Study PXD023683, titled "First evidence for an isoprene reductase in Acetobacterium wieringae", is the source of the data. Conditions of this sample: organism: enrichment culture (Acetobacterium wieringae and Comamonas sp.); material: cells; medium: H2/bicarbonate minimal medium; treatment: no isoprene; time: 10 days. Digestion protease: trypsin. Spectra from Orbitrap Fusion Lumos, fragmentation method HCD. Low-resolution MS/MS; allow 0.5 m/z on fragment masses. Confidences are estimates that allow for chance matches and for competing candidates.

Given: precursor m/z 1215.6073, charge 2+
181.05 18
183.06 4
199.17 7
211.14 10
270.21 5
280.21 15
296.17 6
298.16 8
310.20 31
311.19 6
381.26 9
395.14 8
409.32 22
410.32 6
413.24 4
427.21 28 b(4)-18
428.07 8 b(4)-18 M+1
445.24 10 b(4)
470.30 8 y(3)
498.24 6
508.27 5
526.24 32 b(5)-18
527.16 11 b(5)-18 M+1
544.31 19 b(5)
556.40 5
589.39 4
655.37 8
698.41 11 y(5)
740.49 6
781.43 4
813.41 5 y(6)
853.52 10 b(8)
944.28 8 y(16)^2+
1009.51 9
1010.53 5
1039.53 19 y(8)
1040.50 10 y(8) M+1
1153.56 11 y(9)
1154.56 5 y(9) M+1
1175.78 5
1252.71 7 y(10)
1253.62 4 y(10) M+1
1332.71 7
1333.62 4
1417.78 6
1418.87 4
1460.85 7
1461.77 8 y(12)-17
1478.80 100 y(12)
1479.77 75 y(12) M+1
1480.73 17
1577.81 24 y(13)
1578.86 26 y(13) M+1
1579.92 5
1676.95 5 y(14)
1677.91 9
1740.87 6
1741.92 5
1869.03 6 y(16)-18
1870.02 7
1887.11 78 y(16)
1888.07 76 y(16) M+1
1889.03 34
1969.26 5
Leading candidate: MDPTVPLVVPEVNPEDLDWHK (99%)
Molecular formula: C110H168N26O34S; Monoisotopic mass: 2429.1937 Da; Precursor error: +2.6 ppm; Cleavages seen: 11 of 20; Precursor neutral mass: 2429.200 Da; Residues whose order the peaks leave open: M1-T4, P6-L7, P10-E11, P14-E15, L17-D18, W19-K21